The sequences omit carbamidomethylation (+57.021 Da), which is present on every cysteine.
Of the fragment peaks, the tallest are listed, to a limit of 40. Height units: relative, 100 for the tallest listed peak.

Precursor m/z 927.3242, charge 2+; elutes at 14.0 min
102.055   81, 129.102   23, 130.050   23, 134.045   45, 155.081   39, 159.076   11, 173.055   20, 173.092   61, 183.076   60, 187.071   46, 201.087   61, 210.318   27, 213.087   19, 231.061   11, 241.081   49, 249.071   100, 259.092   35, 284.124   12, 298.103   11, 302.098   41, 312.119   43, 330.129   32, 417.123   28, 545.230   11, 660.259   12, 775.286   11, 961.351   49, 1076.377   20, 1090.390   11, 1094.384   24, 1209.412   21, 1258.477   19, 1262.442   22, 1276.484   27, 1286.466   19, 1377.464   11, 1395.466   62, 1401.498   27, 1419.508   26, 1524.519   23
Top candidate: EAEEGEDDRDSAN(+0.98)GEDD, probability 0.99
Mods: deamidation on N13 | Molecular formula: C68H100N20O41 | Monoisotopic mass: 1852.6355 Da | Error: -0.9 ppm | Bonds covered: 8 of 16 | Organism: Homo sapiens | Measured neutral mass: 1852.634 Da
Explained peaks: a1 (102.055) | y1 (134.045) | internal SA (159.076) | internal N(+0.98)G (173.055) | a2 (173.092) | b2-H2O (183.076) | internal EG (187.071) | b2 (201.087) | y2-H2O (231.061) | internal EE-H2O (241.081) | y2 (249.071) | internal EE (259.092) | internal GED (302.098) | b3-H2O (312.119) | b3 (330.129) | y4-H2O (417.123) | y9-H2O (961.351) | y10-H2O (1076.377) | y10 (1094.384) | y11 (1209.412) | b12-H2O (1286.466) | y13-H2O (1377.464) | y13 (1395.466) | b13-H2O (1401.498) | b13 (1419.508) | y14 (1524.519)

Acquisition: Sample species: Homo sapiens. The sample: material: T lymphocyte nuclei; extract: TiO2 phosphopeptide enrichment; silac mix: resting vs IL-2 stimulated 5 min. For these spectra the fragmentation method was HCD.